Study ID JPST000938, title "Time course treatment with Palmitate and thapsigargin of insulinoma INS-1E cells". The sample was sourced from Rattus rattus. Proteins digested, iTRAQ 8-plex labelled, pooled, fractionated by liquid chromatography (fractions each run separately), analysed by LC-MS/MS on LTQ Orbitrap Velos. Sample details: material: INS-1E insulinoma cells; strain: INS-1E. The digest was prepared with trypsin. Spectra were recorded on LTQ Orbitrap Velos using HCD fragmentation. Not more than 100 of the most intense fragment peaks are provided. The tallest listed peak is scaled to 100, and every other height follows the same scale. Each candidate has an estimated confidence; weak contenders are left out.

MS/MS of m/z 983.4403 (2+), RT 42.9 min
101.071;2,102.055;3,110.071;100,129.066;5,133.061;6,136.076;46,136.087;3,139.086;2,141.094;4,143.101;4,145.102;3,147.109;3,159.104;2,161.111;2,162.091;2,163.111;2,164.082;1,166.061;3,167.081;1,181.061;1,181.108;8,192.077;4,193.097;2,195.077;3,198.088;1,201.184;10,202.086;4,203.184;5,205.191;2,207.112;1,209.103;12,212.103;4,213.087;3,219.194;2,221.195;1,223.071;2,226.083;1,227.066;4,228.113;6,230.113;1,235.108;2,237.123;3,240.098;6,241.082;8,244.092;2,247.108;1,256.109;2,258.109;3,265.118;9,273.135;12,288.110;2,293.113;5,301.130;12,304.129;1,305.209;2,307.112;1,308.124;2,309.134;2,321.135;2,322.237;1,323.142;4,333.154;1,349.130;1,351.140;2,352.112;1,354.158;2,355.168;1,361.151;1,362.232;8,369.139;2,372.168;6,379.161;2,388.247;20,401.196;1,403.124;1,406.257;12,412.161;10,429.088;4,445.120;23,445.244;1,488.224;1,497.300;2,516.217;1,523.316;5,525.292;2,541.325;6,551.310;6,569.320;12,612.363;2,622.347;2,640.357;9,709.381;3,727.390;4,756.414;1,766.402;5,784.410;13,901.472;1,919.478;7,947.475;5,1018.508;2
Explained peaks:
101.071	imm. Q
102.055	imm. E
110.071	imm. H
133.061	y1
136.076	imm. Y
181.108	AH-CO internal
207.112	YA-CO internal
209.103	AH internal
230.113	EQ-CO internal
235.108	YA internal
240.098	EQ-H2O internal
244.092	y2-H2O
258.109	EQ internal
265.118	YE-CO internal
273.135	HY-CO internal
293.113	YE internal
301.130	HY internal
305.209	whole tag
308.124	SGY internal
372.168	YAH internal
379.161	YASG internal
406.257	b1
541.325	a2
551.310	b2-H2O
569.320	b2
612.363	a3
622.347	b3-H2O
640.357	b3
709.381	b4-H2O
727.390	b4
756.414	a5
766.402	b5-H2O
784.410	b5
919.478	a6
947.475	b6
1018.508	b7
Possible identities:
- [iTRAQ8plex]-TYASGYAHYEEQEN: almost certain, 99%
PTMs: an iTRAQ 8-plex tag on the N-terminus | Error: -1.8 ppm | Matched intensity: 61% | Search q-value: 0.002 | Protein match: Zinc finger protein 330 (Zfp330, D3ZSN4) | Neutral mass: 1964.866 Da | Residues whose order the peaks leave open: H8-E13